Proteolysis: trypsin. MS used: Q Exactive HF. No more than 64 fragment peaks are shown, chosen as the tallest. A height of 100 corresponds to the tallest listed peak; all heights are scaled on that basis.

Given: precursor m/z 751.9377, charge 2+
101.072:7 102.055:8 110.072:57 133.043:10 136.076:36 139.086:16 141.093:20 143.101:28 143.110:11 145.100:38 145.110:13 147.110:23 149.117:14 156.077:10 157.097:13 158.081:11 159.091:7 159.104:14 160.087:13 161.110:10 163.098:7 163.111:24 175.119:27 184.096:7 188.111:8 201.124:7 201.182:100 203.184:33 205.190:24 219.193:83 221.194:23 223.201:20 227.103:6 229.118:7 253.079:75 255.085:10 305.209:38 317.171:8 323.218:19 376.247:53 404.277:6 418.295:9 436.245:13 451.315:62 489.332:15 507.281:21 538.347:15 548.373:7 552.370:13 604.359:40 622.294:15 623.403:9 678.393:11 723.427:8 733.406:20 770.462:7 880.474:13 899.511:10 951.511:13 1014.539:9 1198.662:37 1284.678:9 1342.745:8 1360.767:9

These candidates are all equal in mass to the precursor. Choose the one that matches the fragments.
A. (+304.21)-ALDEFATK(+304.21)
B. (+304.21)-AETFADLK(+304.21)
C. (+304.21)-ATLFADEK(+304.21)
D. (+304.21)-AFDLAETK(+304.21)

A
b and y ions with a match: 12 for A, 2 for B, 2 for C and 4 for D.

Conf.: confident, 99%
Fragment ions:
451.32 → y1
552.37 → y2
623.40 → y3
770.46 → y4
899.51 → y5
1014.54 → y6
376.25 → b1
489.33 → b2
604.36 → b3
733.41 → b4
880.47 → b5
951.51 → b6
102.06 → imm. E